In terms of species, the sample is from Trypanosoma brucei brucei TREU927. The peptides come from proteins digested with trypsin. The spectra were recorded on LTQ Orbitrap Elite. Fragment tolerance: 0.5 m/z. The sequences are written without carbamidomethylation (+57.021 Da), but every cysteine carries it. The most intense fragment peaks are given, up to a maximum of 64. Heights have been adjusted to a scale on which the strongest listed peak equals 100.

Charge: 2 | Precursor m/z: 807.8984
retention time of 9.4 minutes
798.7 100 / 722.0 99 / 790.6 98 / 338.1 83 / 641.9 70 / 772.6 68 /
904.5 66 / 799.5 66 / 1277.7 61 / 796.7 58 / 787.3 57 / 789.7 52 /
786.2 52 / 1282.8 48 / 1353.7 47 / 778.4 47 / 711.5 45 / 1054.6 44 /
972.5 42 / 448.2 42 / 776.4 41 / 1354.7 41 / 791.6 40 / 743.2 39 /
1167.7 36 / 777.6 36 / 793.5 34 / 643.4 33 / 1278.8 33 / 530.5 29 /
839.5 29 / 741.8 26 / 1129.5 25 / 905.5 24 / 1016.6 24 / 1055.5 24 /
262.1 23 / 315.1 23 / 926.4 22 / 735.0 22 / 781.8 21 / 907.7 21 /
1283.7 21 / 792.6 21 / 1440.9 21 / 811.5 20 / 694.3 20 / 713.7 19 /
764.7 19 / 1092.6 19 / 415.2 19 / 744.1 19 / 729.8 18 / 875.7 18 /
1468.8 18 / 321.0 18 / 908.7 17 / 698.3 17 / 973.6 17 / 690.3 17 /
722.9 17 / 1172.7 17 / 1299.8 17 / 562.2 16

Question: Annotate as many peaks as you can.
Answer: y2 +DK at 262.1, y4 +GE at 448.2, y7 +SQL at 776.4, y9 +PV at 972.5, y12 +PGR at 1282.8, y12 2+ at 641.9, y13 2+ +C at 722.0, y14 2+ +T at 772.6, b6 at 643.4, b8 +PV at 839.5, b9 +S at 926.4, b10 +Q at 1054.6, b11 +L at 1167.7, b13 +GE at 1353.7, b14 +D at 1468.8, b14 2+ at 735.0, b3-H2O at 315.1, prec-H2O 2+ at 798.7, y9 13C at 973.6, b10 13C at 1055.5, y12 13C at 1283.7, b13 13C at 1354.7

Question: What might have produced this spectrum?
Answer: ATCPGRPVSQLGEDK
Assignment confidence: firm, 99%